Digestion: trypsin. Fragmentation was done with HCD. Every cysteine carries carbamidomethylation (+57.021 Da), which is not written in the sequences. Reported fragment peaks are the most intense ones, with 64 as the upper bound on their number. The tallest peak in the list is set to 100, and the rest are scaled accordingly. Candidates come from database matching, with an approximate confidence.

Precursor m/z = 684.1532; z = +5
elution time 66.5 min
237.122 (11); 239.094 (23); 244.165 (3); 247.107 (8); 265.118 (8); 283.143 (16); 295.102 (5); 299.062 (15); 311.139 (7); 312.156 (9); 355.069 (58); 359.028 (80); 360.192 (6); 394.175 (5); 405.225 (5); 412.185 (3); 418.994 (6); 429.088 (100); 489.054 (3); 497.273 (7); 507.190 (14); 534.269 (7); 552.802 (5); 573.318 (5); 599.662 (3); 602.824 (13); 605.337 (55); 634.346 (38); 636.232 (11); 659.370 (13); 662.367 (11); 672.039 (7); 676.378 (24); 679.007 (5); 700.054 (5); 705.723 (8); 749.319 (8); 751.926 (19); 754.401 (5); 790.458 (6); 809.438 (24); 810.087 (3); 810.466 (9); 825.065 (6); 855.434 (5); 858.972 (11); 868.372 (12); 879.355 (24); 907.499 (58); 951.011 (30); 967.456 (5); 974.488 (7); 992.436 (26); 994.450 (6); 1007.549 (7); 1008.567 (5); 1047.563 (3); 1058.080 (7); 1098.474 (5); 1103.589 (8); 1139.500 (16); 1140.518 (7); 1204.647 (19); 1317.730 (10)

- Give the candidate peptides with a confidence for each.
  {"DKPMYDEIFYTLSPVDGKITGANAKKEMVR": "confident, 99%"}

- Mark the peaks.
  237.122 int YT-CO, 247.107 int YT-H2O, 265.118 int YT, 283.143 int FY-CO, 311.139 int FY, 312.156 int PVD, 394.175 int FYT-H2O, 405.225 y3+, 412.185 int FYT, 497.273 int PVDGK, 507.190 int PMYD, 534.269 y4+, 602.824 y11++, 605.337 y17+++, 634.346 y18+++, 636.232 int PMYDE, 659.370 y12++, 662.367 y5+, 672.039 y19+++, 705.723 y20+++, 749.319 int PMYDEI, 751.926 y14++, 790.458 y6+, 809.438 y15++, 858.972 y16++, 879.355 b7+, 907.499 y17++, 951.011 y18++, 992.436 b8+, 1007.549 y19++, 1058.080 y20++, 1103.589 y10+, 1139.500 b9+, 1204.647 y11+, 1317.730 y12+

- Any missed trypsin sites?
  3 missed, following K18, K25 and K26.

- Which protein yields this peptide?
  EH domain-containing protein 3 (EHD3, Q9NZN3), residues 444 to 473.

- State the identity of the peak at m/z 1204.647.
  The m/z 1204.647 peak is y11+, meaning the last 11 residues (TGANAKKEMVR), charge 1+.

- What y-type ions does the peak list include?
  y3, y4, y5, y6, y10, y11, y12, y14, y15, y16, y17, y18, y19 and y20.